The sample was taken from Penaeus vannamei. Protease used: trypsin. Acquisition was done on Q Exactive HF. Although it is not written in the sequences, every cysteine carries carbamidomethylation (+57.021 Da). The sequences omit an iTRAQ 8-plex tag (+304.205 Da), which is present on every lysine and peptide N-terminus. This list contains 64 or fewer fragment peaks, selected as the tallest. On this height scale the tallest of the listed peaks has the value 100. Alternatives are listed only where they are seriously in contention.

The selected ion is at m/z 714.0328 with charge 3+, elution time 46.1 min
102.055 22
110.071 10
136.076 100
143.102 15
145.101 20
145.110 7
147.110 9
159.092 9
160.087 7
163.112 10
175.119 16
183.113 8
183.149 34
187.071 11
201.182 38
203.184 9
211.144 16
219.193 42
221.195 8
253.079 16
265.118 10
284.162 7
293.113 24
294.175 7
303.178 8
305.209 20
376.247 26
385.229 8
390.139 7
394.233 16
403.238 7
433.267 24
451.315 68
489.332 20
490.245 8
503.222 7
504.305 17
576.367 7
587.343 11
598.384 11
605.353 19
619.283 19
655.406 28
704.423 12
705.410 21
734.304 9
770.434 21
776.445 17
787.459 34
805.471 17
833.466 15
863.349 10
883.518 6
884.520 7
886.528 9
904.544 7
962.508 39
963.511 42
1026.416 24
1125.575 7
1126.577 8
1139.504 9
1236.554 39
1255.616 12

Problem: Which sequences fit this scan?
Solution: QATVTVPLYEDEWER - 0.99

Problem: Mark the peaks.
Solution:
175.119,y1
490.245,y3
619.283,y4
734.304,y5
863.349,y6
1026.416,y7
1139.504,y8
1236.554,y9
433.267,b1
504.305,b2
605.353,b3
704.423,b4
805.471,b5
904.544,b6
587.343,b3-H2O
787.459,b5-H2O
886.528,b6-H2O
102.055,immonium E
136.076,immonium Y
159.092,immonium W

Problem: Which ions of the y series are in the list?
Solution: y1, y3, y4, y5, y6, y7, y8 and y9.

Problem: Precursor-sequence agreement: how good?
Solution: By calculation the m/z is 714.0336, which means an error of -1.2 ppm.

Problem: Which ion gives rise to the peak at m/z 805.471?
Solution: That's b5 at m/z 805.471, in other words the first 5 residues (QATVT), charge 1+.

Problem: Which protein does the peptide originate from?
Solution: Putative basement membrane-specific heparan sulfate proteoglycan core protein isoform X11 (C7M84_005268, A0A3R7SUV3), residues 129 to 143.